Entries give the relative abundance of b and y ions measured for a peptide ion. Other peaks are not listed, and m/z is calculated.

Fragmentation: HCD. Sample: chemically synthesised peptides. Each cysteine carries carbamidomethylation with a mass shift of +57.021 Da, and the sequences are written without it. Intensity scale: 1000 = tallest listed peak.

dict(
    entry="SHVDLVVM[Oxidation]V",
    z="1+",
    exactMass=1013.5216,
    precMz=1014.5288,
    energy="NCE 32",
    productMz=[225.10, 265.12, 324.17, 364.19, 439.19, 552.28, 651.35, 691.37, 750.41, 897.45],
    height=[422, 76, 338, 67, 658, 1000, 900, 13, 335, 83],
    ann=["b2", "y2", "b3", "y3", "b4", "b5", "b6", "y6", "b7", "b8"]
)

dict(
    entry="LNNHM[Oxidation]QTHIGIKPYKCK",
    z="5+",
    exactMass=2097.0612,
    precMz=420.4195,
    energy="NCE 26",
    productMz=[147.11, 228.13, 307.14, 348.18, 369.55, 412.23, 435.24, 496.72, 540.62, 553.82, 581.77, 586.30, 598.30, 695.35],
    height=[562, 142, 245, 1000, 235, 318, 223, 249, 260, 511, 354, 660, 365, 496],
    ann=["y1", "b2", "y2", "y5^2", "y9^3", "y6^2", "y3", "b8^2", "y13^3", "y9^2", "b10^2", "y14^3", "y4", "y5"]
)

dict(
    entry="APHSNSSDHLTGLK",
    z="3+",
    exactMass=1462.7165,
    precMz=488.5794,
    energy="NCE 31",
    productMz=[147.11, 159.11, 169.10, 260.20, 306.16, 317.22, 334.71, 393.19, 418.27, 467.19, 479.25, 523.74, 531.35, 536.28, 574.26, 579.79, 594.26, 602.77, 648.32, 668.41, 783.44, 796.32, 870.47, 1158.57],
    height=[860, 39, 264, 131, 146, 114, 294, 33, 406, 249, 210, 49, 421, 126, 106, 580, 161, 297, 1000, 64, 93, 191, 58, 51],
    ann=["y1", "y3^2", "b2", "y2", "b3", "y3", "y6^2", "b4", "y4", "b9^2", "y9^2", "b10^2", "y5", "y10^2", "b11^2", "y11^2", "b6", "b12^2", "y12^2", "y6", "y7", "b8", "y8", "y11"]
)

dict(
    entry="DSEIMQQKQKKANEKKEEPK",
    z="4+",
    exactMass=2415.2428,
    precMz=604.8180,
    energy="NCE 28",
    productMz=[203.07, 244.17, 332.11, 379.72, 445.19, 596.31, 658.03, 695.72, 725.04, 738.74],
    height=[163, 395, 159, 154, 91, 119, 971, 822, 1000, 869],
    ann=["b2", "y2", "b3", "y6^2", "b4", "b15^3", "y16^3", "y17^3", "b18^3", "y18^3"]
)

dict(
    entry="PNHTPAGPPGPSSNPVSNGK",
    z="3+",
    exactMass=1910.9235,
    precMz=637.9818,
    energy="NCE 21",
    productMz=[147.11, 204.13, 212.10, 301.17, 318.18, 338.16, 349.16, 386.69, 405.21, 435.22, 450.21, 463.73, 493.75, 512.25, 547.26, 555.77, 570.79, 599.29, 601.33, 618.30, 619.31, 647.82, 656.31, 675.32, 683.34, 715.37, 731.87, 754.37, 772.37, 782.39, 797.88, 802.41, 889.44, 926.45, 986.49, 1043.51, 1140.56],
    height=[18, 55, 29, 79, 27, 119, 43, 1000, 100, 202, 249, 549, 677, 45, 68, 143, 258, 95, 431, 164, 993, 390, 386, 690, 44, 138, 524, 85, 119, 95, 29, 107, 76, 208, 373, 235, 558],
    ann=["y1", "y2", "b2", "y6^2", "y3", "b7^2", "b3", "b8^2", "y4", "b9^2", "b4", "b10^2", "y10^2", "b11^2", "b5", "b12^2", "y12^2", "b13^2", "y6", "b6", "y13^2", "y14^2", "b14^2", "b7", "y15^2", "y7", "y16^2", "b16^2", "b8", "y17^2", "b17^2", "y8", "y9", "b10", "y10", "y11", "y12"]
)